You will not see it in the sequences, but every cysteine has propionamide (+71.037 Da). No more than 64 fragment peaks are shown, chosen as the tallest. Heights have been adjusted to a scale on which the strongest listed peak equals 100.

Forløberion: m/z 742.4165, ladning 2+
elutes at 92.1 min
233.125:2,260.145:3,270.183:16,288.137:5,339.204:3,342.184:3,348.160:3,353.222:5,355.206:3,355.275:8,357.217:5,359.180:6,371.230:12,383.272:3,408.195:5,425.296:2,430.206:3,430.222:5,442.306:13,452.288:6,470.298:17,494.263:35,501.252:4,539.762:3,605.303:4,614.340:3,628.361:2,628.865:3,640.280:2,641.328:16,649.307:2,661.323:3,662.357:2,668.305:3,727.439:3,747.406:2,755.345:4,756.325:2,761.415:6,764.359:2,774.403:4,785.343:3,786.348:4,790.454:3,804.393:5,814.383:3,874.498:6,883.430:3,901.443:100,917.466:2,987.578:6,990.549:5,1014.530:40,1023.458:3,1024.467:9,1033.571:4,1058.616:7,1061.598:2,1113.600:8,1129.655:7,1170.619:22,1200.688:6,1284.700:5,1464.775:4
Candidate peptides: {"SIIGVIPYFPYSK": "99%"}
Mods: none
Calculated monoisotopic mass: 1482.8123 Da
Precursor error: +4.2 ppm
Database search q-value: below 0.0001
Protein match: Phosphoribosyl pyrophosphate synthase-associated protein 2 (PRPSAP2, O60256)
Species: Homo sapiens
Neutral mass: 1482.818 Da
Order not shown by the fragments: S1-I3, P10-K13
Matched peaks:
- 270.183: int. IGV
- 353.222: b4-H2O
- 371.230: b4
- 408.195: int. PYF
- 442.306: a5
- 452.288: b5-H2O
- 470.298: b5
- 494.263: y4
- 641.328: y5
- 668.305: int. PYFPY
- 755.345: int. PYFPYS
- 804.393: y6
- 883.430: y7-H2O
- 901.443: y7
- 1014.530: y8
- 1113.600: y9
- 1170.619: y10

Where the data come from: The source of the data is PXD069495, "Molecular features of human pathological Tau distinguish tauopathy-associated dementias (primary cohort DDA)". The analysed material came from Homo sapiens. Sample details: material: cerebral cortex; clinical group: Alzheimer disease; extract: sarkosyl-insoluble fraction. The peptides come from proteins digested with trypsin. MS instrument: timsTOF Pro.